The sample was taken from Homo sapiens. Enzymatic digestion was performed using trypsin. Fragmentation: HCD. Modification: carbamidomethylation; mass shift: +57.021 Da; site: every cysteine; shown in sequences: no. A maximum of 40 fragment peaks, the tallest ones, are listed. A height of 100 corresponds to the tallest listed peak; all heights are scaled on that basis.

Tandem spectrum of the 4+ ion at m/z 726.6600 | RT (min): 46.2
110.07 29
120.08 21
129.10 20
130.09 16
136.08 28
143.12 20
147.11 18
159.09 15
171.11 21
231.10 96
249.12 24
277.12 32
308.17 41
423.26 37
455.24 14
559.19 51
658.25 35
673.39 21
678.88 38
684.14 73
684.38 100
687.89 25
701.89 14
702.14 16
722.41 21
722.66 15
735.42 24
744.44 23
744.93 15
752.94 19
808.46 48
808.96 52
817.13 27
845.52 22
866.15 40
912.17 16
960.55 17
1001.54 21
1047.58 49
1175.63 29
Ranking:
#1 VAHFIHRGIELTLQIQSDTGVRATLK | 90%
Elemental formula: C129H215N39O37; Error: -1.1 ppm; Protein match: Serine hydroxymethyltransferase, cytosolic (SHMT1, P34896); Residues: 421-446; Residues whose order the peaks leave open: I5-T12, L13-Q14, T19-L25
Fragment annotation:
110.07 → immonium H
120.08 → immonium F
129.10 → y_1-H2O
130.09 → y_1-NH3
143.12 → a_2
147.11 → y_1
171.11 → b_2
308.17 → b_3
423.26 → y_8++
455.24 → b_4
678.88 → b_12-H2O++
684.14 → y_24++++
684.38 → y_24++++ iso1
687.89 → b_12++
701.89 → y_25++++
702.14 → y_25++++ iso1
722.41 → p-NH3++++
722.66 → p-NH3++++ iso1
735.42 → b_13-H2O++
808.46 → b_14++
808.96 → b_14++ iso1
817.13 → y_22+++
845.52 → y_8
866.15 → y_23+++
960.55 → y_9
1047.58 → y_10
1175.63 → y_11